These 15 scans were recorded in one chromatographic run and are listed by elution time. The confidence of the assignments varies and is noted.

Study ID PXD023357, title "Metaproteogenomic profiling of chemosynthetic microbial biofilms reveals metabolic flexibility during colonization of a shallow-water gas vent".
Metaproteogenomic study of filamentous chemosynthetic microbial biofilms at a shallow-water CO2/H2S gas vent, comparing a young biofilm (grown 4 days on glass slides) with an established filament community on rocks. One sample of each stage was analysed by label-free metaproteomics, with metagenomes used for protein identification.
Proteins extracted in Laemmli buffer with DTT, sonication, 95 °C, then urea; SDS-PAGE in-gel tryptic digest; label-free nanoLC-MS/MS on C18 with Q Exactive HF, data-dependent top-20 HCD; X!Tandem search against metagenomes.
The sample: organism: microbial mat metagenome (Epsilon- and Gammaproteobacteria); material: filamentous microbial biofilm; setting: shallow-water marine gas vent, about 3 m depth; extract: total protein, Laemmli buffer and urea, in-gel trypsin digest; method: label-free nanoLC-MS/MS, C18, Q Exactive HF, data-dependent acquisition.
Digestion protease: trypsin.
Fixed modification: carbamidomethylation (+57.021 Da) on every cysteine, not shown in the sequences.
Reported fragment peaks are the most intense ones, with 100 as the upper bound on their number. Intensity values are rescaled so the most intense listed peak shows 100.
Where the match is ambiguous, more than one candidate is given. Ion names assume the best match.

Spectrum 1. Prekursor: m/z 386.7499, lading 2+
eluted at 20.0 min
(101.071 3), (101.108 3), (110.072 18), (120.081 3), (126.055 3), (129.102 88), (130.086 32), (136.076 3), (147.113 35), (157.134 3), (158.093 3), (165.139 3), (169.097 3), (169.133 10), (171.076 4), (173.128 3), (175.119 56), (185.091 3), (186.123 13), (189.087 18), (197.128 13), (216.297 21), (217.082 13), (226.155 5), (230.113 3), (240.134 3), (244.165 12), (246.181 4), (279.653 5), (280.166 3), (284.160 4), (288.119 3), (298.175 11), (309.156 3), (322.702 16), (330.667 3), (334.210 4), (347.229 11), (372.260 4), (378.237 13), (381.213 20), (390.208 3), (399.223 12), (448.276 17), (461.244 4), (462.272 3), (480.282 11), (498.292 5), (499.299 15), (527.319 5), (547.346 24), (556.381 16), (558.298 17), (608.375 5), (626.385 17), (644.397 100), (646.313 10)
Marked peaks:
- 101.108: a(1)
- 129.102: y(1)-H2O
- 130.086: y(1)-NH3
- 147.113: y(1)
- 226.155: b(2)
- 246.181: y(2)
- 280.166: internal PVT-H2O
- 298.175: internal PVT
- 322.702: y(6) 2+
- 347.229: y(3)
- 378.237: prec-NH3 2+
- 399.223: internal PVTT
- 448.276: y(4)
- 498.292: internal PVTTV
- 527.319: b(5)
- 547.346: y(5)
- 608.375: b(6)-H2O
- 626.385: b(6)
- 644.397: y(6)
Peptide: KPVTTVK
Match confidence: high, 95%
Error: -0.2 ppm | Cleavages seen: 6 of 6

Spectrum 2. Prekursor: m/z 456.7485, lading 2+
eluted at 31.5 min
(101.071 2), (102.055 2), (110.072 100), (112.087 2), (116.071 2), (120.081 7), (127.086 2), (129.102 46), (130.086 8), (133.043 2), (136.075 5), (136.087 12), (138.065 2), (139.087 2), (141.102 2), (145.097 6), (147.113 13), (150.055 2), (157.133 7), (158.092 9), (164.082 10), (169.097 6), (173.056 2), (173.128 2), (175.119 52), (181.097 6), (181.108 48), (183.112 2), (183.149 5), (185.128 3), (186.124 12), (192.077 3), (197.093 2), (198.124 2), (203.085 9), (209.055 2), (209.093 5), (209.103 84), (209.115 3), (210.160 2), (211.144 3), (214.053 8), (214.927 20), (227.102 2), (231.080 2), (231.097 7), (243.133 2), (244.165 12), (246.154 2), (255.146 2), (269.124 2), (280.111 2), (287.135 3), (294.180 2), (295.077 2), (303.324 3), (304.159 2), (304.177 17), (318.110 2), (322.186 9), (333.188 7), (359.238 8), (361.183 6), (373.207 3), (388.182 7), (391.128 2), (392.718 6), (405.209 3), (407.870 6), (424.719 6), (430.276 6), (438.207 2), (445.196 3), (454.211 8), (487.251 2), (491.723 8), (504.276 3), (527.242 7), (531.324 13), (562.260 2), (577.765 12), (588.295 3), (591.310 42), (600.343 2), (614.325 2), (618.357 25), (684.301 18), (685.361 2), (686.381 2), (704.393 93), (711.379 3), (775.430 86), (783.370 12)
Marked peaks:
- 102.055: imm(E)
- 110.072: imm(H)
- 112.087: imm(R-NH3)
- 157.133: internal AI-CO
- 158.092: y(1)-NH3
- 175.119: y(1)
- 181.108: a(2)
- 185.128: internal AI
- 209.103: b(2)
- 231.097: internal TE
- 287.135: y(2)-NH3
- 304.159: y(2)
- 304.177: b(3)-H2O
- 322.186: b(3)
- 388.182: y(3)-NH3
- 405.209: y(3)
- 487.251: y(4)-NH3
- 504.276: y(4)
- 591.310: y(5)
- 686.381: y(6)-H2O
- 704.393: y(6)
- 775.430: y(7)
Peptide: HAISVTER
Match confidence: very high, 98%
Error: -0.0 ppm | Cleavages seen: 7 of 7

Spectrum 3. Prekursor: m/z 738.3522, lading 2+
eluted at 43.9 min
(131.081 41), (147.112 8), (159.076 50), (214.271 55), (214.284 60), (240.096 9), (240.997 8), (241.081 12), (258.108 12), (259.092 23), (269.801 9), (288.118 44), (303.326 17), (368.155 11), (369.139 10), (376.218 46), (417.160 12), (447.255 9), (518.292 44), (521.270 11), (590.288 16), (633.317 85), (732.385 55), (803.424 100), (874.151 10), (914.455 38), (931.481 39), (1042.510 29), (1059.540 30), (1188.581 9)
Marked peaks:
- 131.081: a(2)
- 147.112: y(1)
- 159.076: b(2)
- 288.118: b(3)
- 417.160: b(4)
- 521.270: y(10)-H2O 2+
- 633.317: y(6)
- 1042.510: y(10)-NH3
- 1059.540: y(10)
- 1188.581: y(11)
Peptide: ASEENVVNGDGEKK
Match confidence: moderate, 75%
Could also be: none of these - very low, 25%

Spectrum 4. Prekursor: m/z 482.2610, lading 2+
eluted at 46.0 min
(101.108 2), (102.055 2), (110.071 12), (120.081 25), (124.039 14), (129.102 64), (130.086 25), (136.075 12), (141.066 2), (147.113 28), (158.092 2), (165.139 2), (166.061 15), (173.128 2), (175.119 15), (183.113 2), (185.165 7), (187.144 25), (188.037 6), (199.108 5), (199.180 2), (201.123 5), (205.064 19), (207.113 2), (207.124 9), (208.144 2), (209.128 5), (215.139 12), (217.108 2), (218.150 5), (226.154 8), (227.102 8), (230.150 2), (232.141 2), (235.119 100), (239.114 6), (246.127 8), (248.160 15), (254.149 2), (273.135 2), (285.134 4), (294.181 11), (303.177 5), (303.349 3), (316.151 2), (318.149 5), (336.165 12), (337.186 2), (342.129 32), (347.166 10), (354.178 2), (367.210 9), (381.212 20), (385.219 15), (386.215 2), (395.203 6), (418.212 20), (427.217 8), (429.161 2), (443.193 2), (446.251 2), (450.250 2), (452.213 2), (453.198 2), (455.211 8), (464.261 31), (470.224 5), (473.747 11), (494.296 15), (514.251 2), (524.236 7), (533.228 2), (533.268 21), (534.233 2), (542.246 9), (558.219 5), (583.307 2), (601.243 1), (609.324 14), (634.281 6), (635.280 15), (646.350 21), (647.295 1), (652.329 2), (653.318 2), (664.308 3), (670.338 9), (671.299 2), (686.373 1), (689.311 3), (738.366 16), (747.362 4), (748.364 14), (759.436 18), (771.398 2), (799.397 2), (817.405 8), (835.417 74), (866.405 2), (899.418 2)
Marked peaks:
- 101.108: a(1)
- 102.055: imm(E)
- 120.081: imm(F)
- 129.102: y(1)-H2O
- 130.086: y(1)-NH3
- 147.113: y(1)
- 208.144: b(2)-H2O
- 209.128: b(2)-NH3
- 226.154: b(2)
- 227.102: b(4)-NH3 2+
- 294.181: y(2)
- 316.151: internal DIS
- 337.186: b(3)-H2O
- 342.129: internal PED
- 381.212: y(3)
- 418.212: y(7) 2+
- 452.213: b(4)-H2O
- 453.198: b(4)-NH3
- 455.211: internal PEDI
- 470.224: b(4)
- 473.747: prec-NH3 2+
- 494.296: y(4)
- 542.246: internal PEDIS
- 583.307: b(5)
- 609.324: y(5)
- 652.329: b(6)-H2O
- 653.318: b(6)-NH3
- 670.338: b(6)
- 689.311: internal PEDISF
- 738.366: y(6)
- 799.397: b(7)-H2O
- 817.405: b(7)
- 835.417: y(7)
Peptide: KPEDISFK
Match confidence: very high, 98%
Error: +0.2 ppm | Cleavages seen: 7 of 7

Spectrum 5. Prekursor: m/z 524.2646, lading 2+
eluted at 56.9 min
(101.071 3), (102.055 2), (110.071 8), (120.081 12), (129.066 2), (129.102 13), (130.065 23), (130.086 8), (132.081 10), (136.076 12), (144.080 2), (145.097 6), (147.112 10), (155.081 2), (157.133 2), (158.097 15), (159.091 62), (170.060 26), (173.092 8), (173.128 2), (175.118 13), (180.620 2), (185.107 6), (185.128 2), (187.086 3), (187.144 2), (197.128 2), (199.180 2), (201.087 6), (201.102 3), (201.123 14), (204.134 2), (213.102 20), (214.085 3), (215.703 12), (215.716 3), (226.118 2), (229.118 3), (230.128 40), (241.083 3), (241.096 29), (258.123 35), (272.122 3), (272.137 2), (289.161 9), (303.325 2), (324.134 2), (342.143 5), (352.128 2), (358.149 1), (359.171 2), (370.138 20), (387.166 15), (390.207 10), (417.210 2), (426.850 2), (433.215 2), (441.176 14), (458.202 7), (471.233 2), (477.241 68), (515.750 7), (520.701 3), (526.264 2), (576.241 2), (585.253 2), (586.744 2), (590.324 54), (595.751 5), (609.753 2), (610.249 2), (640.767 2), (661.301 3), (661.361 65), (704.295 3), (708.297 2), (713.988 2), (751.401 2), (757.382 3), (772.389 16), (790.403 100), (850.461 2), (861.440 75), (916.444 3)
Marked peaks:
- 101.071: internal GA-CO
- 102.055: imm(E)
- 129.066: internal GA
- 129.102: y(1)-H2O
- 130.086: y(1)-NH3
- 147.112: y(1)
- 159.091: imm(W)
- 173.092: internal AE-CO
- 201.087: internal AE
- 230.128: a(2)
- 258.123: b(2)
- 359.171: a(3)
- 387.166: b(3)
- 515.750: prec-NH3 2+
- 661.361: y(6)
- 790.403: y(7)
- 861.440: y(8)
Peptide: WAEGARTEK
Match confidence: moderate, 75%
Could also be: WAEAGRTEK - very low, 10%; none of these - very low, 15%

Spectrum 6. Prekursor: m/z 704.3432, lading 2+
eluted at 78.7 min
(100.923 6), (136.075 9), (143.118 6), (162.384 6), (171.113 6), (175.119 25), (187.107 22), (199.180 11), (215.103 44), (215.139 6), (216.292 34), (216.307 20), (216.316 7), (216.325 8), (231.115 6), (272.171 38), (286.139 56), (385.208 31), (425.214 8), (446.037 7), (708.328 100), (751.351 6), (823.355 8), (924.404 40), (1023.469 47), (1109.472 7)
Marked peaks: none made
Peptide: none found

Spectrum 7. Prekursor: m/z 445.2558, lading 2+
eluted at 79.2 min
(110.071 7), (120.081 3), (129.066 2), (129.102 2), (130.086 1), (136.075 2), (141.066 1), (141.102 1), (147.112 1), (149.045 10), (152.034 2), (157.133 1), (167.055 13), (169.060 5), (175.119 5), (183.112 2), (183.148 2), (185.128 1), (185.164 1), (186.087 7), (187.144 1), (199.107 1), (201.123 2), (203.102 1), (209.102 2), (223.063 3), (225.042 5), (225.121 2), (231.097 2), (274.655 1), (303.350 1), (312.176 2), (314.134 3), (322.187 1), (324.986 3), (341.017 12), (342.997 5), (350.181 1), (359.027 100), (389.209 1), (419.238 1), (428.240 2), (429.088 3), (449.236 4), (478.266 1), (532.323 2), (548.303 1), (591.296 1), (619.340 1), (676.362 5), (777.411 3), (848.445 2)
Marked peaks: none made
Peptide: no peptide assigned

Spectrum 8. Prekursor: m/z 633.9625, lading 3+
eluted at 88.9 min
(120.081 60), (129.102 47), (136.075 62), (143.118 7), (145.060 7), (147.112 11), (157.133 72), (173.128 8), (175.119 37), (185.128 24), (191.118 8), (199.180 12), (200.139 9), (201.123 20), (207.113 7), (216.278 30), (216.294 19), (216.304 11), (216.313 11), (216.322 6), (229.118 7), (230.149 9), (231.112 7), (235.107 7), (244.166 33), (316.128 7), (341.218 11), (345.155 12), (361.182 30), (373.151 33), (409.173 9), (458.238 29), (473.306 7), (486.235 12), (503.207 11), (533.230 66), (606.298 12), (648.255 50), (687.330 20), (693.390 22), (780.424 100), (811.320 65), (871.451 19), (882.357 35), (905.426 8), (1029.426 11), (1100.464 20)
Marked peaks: none made
Peptide: unidentified

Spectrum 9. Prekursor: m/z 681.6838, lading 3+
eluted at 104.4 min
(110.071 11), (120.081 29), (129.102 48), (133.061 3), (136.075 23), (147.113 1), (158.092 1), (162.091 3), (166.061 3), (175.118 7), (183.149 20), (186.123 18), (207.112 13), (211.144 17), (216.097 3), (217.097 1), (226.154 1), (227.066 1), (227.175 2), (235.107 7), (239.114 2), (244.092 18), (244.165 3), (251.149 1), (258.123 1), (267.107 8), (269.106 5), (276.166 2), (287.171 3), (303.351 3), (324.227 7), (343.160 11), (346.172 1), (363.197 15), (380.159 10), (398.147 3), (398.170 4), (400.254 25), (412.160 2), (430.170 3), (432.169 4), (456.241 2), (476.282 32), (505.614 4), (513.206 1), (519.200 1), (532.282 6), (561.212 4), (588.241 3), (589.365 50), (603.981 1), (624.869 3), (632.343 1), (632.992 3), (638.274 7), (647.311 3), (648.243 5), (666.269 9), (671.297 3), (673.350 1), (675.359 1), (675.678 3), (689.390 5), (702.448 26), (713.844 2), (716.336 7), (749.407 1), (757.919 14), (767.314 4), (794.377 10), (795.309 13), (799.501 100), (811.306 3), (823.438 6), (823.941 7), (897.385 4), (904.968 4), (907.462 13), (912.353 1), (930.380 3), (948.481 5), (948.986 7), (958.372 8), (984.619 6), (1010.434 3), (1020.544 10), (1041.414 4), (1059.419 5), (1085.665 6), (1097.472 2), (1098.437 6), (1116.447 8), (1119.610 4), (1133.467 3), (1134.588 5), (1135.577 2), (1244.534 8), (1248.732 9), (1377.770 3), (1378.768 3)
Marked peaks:
- 110.071: imm(H)
- 120.081: imm(F)
- 136.075: imm(Y)
- 158.092: y(1)-NH3
- 175.118: y(1)
- 183.149: internal PL-CO
- 186.123: internal GK
- 207.112: a(2)
- 211.144: internal PL
- 217.097: b(2)-H2O
- 226.154: internal KP
- 227.175: internal LL
- 235.107: b(2)
- 239.114: internal HE-CO
- 267.107: internal HE
- 269.106: internal MH
- 276.166: y(2)
- 287.171: internal TGK
- 324.227: internal PLL
- 346.172: y(3)-NH3
- 363.197: y(3)
- 380.159: b(3)-H2O
- 398.147: internal MHE
- 398.170: b(3)
- 400.254: y(7) 2+
- 412.160: internal HEY-H2O
- 430.170: internal HEY
- 432.169: internal YMH
- 476.282: y(4)
- 519.200: internal SYMH
- 561.212: internal YMHE
- 589.365: y(5)
- 624.869: y(11) 2+
- 638.274: a(5)
- 666.269: b(5)
- 671.297: b(11) 2+
- 675.678: prec-H2O 3+
- 689.390: y(12) 2+
- 702.448: y(6)
- 749.407: y(13)-NH3 2+
- 757.919: y(13) 2+
- 767.314: a(6)
- 795.309: b(6)
- 799.501: y(7)
- 823.438: y(14) 2+
- 823.941: y(14) 2+ M+1
- 904.968: y(15) 2+
- 930.380: a(7)
- 948.481: y(16) 2+
- 948.986: y(16) 2+ M+1
- 958.372: b(7)
- 984.619: y(9)
- 1041.414: b(8)-H2O
- 1059.419: b(8)
- 1085.665: y(10)
- 1098.437: b(9)-H2O
- 1116.447: b(9)
- 1244.534: b(10)
- 1248.732: y(11)
- 1377.770: y(12)
- 1378.768: y(12) M+1
Peptide: FSYMHEYTGKPLLLSTR
Match confidence: very high, 99%
Error: +0.0 ppm | Cleavages seen: 16 of 16

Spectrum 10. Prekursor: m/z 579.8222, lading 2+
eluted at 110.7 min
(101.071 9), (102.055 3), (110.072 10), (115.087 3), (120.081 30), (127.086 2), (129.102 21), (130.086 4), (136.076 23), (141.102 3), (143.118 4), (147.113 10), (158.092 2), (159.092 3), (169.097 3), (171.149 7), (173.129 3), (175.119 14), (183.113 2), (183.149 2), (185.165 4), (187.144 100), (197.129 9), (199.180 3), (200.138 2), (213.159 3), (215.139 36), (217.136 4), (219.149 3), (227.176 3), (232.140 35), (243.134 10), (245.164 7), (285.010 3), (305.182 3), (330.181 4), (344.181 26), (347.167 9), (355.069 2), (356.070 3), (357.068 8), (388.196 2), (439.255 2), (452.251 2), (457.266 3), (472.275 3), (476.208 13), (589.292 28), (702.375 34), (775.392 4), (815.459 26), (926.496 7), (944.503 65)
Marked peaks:
- 101.071: imm(Q)
- 102.055: imm(E)
- 129.102: y(1)-H2O
- 130.086: y(1)-NH3
- 147.113: y(1)
- 187.144: a(2)
- 197.129: b(2)-H2O
- 199.180: internal IL-CO
- 215.139: b(2)
- 227.176: internal IL
- 243.134: internal LE
- 344.181: b(3)
- 439.255: b(4)-H2O
- 457.266: b(4)
- 589.292: y(5)
- 702.375: y(6)
- 815.459: y(7)
- 926.496: y(8)-H2O
- 944.503: y(8)
Peptide: TLEILENAQK
Match confidence: high, 90%
Error: +0.6 ppm | Cleavages seen: 5 of 9

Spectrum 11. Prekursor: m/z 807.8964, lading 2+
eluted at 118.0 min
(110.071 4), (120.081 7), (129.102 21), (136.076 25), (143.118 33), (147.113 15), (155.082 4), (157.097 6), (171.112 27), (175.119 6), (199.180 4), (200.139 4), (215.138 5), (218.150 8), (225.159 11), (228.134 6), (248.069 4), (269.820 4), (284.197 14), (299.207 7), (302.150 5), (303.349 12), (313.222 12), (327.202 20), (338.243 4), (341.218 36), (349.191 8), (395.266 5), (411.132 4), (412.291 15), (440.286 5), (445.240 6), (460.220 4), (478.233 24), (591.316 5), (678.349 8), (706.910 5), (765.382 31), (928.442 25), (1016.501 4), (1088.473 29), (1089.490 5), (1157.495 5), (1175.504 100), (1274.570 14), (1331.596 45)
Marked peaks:
- 129.102: y(1)-H2O
- 136.076: imm(Y)
- 143.118: a(2)
- 147.113: y(1)
- 157.097: internal GV
- 171.112: b(2)
- 200.139: y(2)-H2O
- 218.150: y(2)
- 248.069: internal SC
- 284.197: b(3)
- 313.222: a(4)
- 341.218: b(4)
- 349.191: y(3)
- 411.132: internal SCY
- 412.291: a(5)
- 440.286: b(5)
- 460.220: y(4)-H2O
- 478.233: y(4)
- 591.316: y(5)
- 678.349: y(6)
- 765.382: y(7)
- 928.442: y(8)
- 1088.473: y(9)
- 1157.495: y(10)-H2O
- 1175.504: y(10)
- 1274.570: y(11)
- 1331.596: y(12)
Peptide: GIIGVSCYSSIEMAK
Match confidence: very high, 99%
Error: -0.7 ppm | Cleavages seen: 13 of 14

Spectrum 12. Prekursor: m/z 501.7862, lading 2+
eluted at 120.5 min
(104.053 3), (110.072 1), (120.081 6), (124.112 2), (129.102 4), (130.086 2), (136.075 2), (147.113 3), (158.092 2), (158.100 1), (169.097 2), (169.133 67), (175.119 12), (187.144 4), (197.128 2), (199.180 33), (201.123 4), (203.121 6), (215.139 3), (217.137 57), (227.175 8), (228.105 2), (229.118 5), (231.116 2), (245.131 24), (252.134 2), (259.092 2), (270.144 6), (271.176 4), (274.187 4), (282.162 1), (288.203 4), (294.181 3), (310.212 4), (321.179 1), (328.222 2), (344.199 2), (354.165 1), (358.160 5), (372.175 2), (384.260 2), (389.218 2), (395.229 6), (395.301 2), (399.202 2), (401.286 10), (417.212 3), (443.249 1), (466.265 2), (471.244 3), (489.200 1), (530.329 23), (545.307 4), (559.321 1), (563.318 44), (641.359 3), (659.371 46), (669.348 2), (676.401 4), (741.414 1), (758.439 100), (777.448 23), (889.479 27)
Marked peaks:
- 104.053: imm(M)
- 158.092: y(1)-NH3
- 175.119: y(1)
- 199.180: internal IL-CO
- 201.123: internal VE-CO
- 203.121: internal MV-CO
- 217.137: a(2)
- 227.175: internal IL
- 229.118: internal VE
- 231.116: internal MV
- 245.131: b(2)
- 259.092: internal EE
- 271.176: y(2)-NH3
- 288.203: y(2)
- 344.199: b(3)
- 354.165: internal EEI-H2O
- 358.160: internal VEE
- 372.175: internal EEI
- 384.260: y(3)-NH3
- 401.286: y(3)
- 471.244: internal VEEI
- 489.200: internal MVEE
- 530.329: y(4)
- 641.359: y(5)-H2O
- 659.371: y(5)
- 741.414: y(6)-NH3
- 758.439: y(6)
- 889.479: y(7)
Peptide: LMVEEILR
Match confidence: very high, 99%
Error: -0.1 ppm | Cleavages seen: 7 of 7

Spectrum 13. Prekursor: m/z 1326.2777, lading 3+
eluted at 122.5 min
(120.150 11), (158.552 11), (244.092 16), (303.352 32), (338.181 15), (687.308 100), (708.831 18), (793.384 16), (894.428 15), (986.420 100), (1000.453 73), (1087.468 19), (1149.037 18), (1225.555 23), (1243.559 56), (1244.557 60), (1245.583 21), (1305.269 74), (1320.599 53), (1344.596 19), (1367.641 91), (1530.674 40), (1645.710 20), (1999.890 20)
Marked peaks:
- 244.092: b(2)
- 338.181: y(2)
- 687.308: y(5)
- 793.384: b(7)
- 894.428: b(8)
- 986.420: y(8)
- 1000.453: y(17) 2+
- 1087.468: y(9)
- 1149.037: y(20) 2+
- 1225.555: b(11)-H2O
- 1243.559: b(11)
- 1244.557: b(11) M+1
- 1320.599: prec-NH3 3+
- 1344.596: y(12)
- 1367.641: y(24) 2+
- 1530.674: y(13)
- 1645.710: y(14)
- 1999.890: y(17)
Peptide: NELGIEHTTTM(ox)PPENPSLPKEDWGSLTPSDYGEYR
Match confidence: high, 90%
Error: +0.1 ppm | Cleavages seen: 13 of 34

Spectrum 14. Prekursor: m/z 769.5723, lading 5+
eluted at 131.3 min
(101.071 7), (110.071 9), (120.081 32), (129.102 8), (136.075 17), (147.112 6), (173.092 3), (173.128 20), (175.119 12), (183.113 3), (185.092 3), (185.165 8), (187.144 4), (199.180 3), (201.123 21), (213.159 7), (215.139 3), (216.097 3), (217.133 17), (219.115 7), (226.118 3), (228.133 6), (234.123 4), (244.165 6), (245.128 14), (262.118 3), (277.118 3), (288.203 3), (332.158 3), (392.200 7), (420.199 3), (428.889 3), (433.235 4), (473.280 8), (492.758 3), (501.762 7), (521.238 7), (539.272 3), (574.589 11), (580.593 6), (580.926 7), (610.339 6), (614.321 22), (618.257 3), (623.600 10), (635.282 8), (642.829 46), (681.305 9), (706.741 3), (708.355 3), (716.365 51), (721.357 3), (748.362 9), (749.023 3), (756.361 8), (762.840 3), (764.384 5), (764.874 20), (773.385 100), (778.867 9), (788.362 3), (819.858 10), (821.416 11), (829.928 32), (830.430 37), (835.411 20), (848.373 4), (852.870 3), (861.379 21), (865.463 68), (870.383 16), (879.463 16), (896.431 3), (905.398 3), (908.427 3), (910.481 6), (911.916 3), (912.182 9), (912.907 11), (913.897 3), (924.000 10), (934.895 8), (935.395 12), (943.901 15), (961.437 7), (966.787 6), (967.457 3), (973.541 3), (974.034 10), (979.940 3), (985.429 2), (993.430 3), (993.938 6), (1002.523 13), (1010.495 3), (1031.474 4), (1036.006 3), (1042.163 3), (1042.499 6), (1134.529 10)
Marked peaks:
- 101.071: imm(Q)
- 110.071: imm(H)
- 120.081: imm(F)
- 173.128: a(2)
- 175.119: y(1)
- 183.113: b(2)-H2O
- 185.092: internal SP
- 185.165: internal VI-CO
- 201.123: b(2)
- 213.159: internal VI
- 216.097: internal NT
- 217.133: internal PF-CO
- 226.118: internal PQ
- 228.133: internal NL
- 234.123: internal NF-CO
- 245.128: internal PF
- 262.118: internal NF
- 277.118: internal FE
- 288.203: y(2)
- 332.158: internal SPF
- 420.199: internal GPQH
- 428.889: y(12) 3+
- 433.235: y(8) 2+
- 473.280: y(4)
- 492.758: y(9)-H2O 2+
- 501.762: y(9) 2+
- 521.238: internal PFFE
- 610.339: y(5)
- 614.321: y(11) 2+
- 635.282: internal PFFEN
- 642.829: y(12) 2+
- 716.365: y(13) 2+
- 721.357: b(6)
- 748.362: internal PFFENL
- 764.384: y(14)-H2O 2+
- 764.874: y(14)-NH3 2+
- 773.385: y(14) 2+
- 821.416: y(15)-NH3 2+
- 829.928: y(15) 2+
- 830.430: y(15) 2+ M+1
- 865.463: y(8)
- 879.463: y(16) 2+
- 961.437: b(16)-H2O 2+
- 1002.523: y(9)
Peptide: LSPFFENLNFERDDNTM(ox)VINFGPQHPSAHGQLR
Match confidence: high, 90%
Error: +0.7 ppm | Cleavages seen: 14 of 32

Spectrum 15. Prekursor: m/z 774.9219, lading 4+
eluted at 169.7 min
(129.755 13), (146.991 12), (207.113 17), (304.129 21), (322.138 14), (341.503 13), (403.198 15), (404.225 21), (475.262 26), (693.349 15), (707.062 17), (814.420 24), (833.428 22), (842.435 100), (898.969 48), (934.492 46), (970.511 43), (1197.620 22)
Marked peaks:
- 207.113: a(2)
- 304.129: b(3)-H2O
- 322.138: b(3)
- 403.198: b(4)-H2O
- 404.225: y(4)
- 475.262: y(5)
- 693.349: y(15) 2+
- 833.428: y(19)-H2O 2+
- 842.435: y(19) 2+
- 898.969: y(20) 2+
- 934.492: y(21) 2+
- 1197.620: y(13)
Peptide: AYSVVAAGVGLGLAALGGAIGMGHTAAATIAGTAR
Match confidence: low, 60%
Could also be: none of these - low, 40%